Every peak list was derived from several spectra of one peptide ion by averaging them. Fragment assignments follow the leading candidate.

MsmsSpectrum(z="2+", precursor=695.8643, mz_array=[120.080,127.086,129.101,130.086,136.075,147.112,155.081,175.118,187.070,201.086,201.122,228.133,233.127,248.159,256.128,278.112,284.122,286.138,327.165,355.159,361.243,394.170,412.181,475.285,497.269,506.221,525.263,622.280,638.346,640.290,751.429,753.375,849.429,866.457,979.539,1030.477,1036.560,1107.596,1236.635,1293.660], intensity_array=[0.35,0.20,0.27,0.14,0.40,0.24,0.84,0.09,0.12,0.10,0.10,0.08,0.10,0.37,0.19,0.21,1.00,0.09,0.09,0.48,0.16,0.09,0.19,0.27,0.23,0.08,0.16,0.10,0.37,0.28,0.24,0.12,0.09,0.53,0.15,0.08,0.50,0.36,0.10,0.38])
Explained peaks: 127.086 = a2; 129.101 = y1-H2O; 130.086 = y1-NH3; 136.075 = Y immonium; 147.112 = y1; 155.081 = b2; 187.070 = int(GE); 201.086 = int(EA); 228.133 = int(NL); 248.159 = y2; 256.128 = a3; 278.112 = int(YN); 284.122 = b3; 286.138 = int(GID); 327.165 = a4; 355.159 = b4; 361.243 = y3; 394.170 = b5-H2O; 412.181 = b5; 475.285 = y4; 497.269 = a6; 506.221 = int(DIYN); 525.263 = b6; 622.280 = b7-H2O; 638.346 = y5; 640.290 = b7; 751.429 = y6; 753.375 = b8; 849.429 = y7-NH3; 866.457 = y7; 979.539 = y8; 1030.477 = b10; 1036.560 = y9; 1107.596 = y10; 1236.635 = y11; 1293.660 = y12
Proposed peptides:
  PGEAGIDIYNLTK - 99%
Molecular formula: C62H99N15O21; Matched intensity: 94%; Bond coverage: 12 of 12; Protein: DNA-directed RNA polymerase subunit beta (rpoB, P0A8V2); Location: 743-755; Protein's organism: Escherichia coli; Order taken from the database: none

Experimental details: Biological source: Escherichia coli. Fragmentation used: HCD.